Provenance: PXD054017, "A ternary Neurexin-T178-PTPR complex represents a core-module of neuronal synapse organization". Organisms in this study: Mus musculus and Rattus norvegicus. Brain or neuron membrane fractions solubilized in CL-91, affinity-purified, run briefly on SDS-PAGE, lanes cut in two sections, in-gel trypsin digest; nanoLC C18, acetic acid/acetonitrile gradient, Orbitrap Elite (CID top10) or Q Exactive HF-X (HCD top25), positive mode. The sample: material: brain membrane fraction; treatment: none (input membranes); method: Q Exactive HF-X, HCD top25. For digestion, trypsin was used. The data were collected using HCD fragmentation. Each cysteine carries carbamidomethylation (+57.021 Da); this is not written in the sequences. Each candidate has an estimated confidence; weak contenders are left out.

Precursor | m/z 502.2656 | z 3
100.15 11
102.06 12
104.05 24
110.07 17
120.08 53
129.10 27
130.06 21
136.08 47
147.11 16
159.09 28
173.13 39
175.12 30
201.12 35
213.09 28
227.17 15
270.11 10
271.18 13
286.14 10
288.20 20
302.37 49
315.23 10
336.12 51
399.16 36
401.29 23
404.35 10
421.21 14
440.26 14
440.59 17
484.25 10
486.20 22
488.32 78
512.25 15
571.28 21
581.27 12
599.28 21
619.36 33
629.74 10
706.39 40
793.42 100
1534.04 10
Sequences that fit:
#1 ISPDWISSMSIIR (0.99)
Modifications: none | Elemental formula: C67H109N17O20S | Calculated mass: 1503.7755 Da | Precursor mass error: -0.4 ppm | Matched intensity: 60% | Bonds covered: 9 of 12 | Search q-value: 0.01 | Precursor neutral mass: 1503.775 Da
Peak annotations: 793.42 is y7 | 488.32 is y4 | 706.39 is y6 | 173.13 is a2 | 399.16 is int PDW | 201.12 is b2 | 619.36 is y5 | 175.12 is y1 | 213.09 is int PD | 159.09 is immonium W | 104.05 is immonium M | 401.29 is y3 | 486.20 is int SPDW | 571.28 is a5 | 599.28 is b5 | 288.20 is y2 | 512.25 is int PDWI | 227.17 is int II | 271.18 is y2-NH3 | 581.27 is b5-H2O